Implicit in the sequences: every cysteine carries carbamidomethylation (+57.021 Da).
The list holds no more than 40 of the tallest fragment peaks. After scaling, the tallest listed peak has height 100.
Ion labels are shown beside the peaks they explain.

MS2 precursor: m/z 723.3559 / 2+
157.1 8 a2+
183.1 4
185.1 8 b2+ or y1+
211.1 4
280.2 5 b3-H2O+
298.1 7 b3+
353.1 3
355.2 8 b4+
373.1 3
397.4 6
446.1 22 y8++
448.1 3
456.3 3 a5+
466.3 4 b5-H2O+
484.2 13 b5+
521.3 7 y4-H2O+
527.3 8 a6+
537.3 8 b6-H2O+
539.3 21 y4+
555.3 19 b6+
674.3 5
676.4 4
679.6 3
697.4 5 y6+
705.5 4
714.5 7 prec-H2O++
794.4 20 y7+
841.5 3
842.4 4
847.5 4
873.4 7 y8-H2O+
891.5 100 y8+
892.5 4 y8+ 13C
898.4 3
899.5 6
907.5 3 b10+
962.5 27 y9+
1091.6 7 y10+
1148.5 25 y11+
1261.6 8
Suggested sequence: SPLGEAPPGTPPCR(+10)
Confidence: 99%
Elemental formula: C55[13C]6H98N14[15N]4O20S
Mass error: -2.5 ppm
Matched intensity: 84%
Bond coverage: 7 of 13
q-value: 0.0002
Taxon: Homo sapiens
Neutral mass: 1444.697 Da

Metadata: The sample was obtained from Homo sapiens. Protein cleavage by trypsin. Acquisition: HCD on Orbitrap Ascend. Fragment tolerance: 0.5 m/z.